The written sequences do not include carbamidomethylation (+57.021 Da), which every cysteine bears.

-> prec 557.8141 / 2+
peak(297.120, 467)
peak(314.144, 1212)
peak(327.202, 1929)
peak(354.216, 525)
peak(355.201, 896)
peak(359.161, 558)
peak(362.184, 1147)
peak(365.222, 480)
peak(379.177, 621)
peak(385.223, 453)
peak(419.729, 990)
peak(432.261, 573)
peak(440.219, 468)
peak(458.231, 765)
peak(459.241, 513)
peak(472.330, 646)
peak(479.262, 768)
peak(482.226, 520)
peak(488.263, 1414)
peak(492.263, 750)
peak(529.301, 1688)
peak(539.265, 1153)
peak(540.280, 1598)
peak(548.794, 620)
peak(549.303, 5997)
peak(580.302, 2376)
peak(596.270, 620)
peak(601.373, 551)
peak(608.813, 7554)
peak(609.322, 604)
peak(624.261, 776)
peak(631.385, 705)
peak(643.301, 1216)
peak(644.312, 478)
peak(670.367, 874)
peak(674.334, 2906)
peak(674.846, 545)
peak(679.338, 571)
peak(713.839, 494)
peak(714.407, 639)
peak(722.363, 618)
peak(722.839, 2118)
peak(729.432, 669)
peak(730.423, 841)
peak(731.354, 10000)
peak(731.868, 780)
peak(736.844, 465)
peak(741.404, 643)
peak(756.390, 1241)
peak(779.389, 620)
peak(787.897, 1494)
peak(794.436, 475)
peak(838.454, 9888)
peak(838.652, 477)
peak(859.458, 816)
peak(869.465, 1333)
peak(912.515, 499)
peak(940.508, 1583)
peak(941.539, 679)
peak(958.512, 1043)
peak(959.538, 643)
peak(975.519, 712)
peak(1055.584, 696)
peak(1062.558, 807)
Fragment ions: y4 at 472.330, y5 +E at 601.373, y6 +E at 730.423, y7 +E at 859.458, y8 +V at 958.512, b3 +RVE at 385.223, b5 +EE at 643.301, b6 +L at 756.390, b7 +L at 869.465, b8 +A at 940.508, a8 at 912.515, precursor-NH3++ at 549.303
Proposed sequence: RVEEELLAR
Match confidence: 99%
Chemical formula: C47H83N15O16
Calculated monoisotopic mass: 1113.6142 Da
Error: -0.5 ppm
Bond coverage: 8 of 8
Organism: Myxococcus xanthus
Observed mass: 1113.614 Da

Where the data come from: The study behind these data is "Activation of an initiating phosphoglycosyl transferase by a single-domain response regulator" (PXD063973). The sample was taken from Myxococcus xanthus DK 1622. Conditions of this sample: strain: DK1622 background; material: cells. For digestion, trypsin was used. Tandem mass spectra were obtained on Orbitrap Exploris 480 by means of HCD fragmentation.